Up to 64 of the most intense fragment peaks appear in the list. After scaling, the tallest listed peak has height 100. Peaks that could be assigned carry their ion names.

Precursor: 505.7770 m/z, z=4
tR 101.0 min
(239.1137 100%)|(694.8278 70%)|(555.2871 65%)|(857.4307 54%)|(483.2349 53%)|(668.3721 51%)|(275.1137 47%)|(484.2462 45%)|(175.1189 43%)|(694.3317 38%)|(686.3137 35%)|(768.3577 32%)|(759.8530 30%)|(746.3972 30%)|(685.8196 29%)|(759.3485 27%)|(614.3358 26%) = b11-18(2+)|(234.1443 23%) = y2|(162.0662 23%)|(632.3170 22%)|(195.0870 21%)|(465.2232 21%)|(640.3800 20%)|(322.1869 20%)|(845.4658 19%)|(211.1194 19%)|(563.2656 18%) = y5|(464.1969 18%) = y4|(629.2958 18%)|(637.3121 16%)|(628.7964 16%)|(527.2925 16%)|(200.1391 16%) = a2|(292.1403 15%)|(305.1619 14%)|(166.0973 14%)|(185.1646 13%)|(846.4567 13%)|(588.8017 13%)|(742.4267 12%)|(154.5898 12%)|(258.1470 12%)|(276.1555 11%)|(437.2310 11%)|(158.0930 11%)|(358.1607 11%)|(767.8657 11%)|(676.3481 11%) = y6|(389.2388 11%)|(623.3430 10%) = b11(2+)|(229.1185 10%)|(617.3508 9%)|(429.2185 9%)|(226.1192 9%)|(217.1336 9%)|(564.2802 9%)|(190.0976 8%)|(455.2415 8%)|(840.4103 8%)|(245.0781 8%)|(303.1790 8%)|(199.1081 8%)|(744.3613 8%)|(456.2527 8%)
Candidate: NLSVFHHPVLTVLVDDSK
Probability: 0.90
Chemical formula: C92H146N24O27
Share of listed intensity explained: 9%
Cleavages seen: 5 of 17
Species: Cupriavidus metallidurans
Likely also present: RTPEALVEDILEK [z=3] - 276.1555 [y2]; 389.2388 [y3]; 555.2871 [b5]; 617.3508 [y5]; 668.3721 [b6]

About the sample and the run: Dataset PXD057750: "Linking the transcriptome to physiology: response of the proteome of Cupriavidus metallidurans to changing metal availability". In terms of species, the sample is from Cupriavidus metallidurans CH34. Sample conditions: medium: Tris-buffered mineral salt medium with sodium gluconate. The proteins were cleaved with trypsin. Which instrument and fragmentation? Orbitrap Exploris 480 and HCD.